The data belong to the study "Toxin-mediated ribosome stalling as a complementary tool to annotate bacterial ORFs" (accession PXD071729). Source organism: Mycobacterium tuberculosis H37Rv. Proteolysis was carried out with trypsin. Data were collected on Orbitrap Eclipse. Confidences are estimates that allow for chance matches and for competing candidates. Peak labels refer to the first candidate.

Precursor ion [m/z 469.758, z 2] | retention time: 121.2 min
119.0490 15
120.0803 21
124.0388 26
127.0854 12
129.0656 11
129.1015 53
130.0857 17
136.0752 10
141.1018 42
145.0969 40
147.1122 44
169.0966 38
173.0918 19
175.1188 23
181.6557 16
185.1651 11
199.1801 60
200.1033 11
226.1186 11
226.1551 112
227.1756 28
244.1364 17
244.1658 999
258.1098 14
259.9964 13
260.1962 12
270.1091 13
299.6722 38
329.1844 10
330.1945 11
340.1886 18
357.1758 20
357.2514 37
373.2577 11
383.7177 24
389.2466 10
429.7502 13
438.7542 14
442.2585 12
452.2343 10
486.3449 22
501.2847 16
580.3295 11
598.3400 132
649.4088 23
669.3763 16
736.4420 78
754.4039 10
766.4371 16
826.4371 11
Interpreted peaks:
- y1-H2O+, 129.1015
- y1-NH3+, 130.0857
- a2+, 145.0969
- y1+, 147.1122
- b2+, 173.0918
- y5++, 299.6722
- y7++, 383.7177
- y4+, 501.2847
- y5+, 598.3400
- y6+, 669.3763
- y7+, 766.4371
First choice: TAPAPPWAK
Confidence: 99%
Not ruled out: none
Molecular formula: C45H67N11O11 | Theoretical neutral mass: 937.5022 Da | Matched intensity: 18% | Backbone bonds with an ion: 5 of 8 | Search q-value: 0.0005 | Source protein: ESX-1 secretion-associated protein EspI (espI, P9WJC5) | Residues whose order the peaks leave open: T1-A2, P6-A8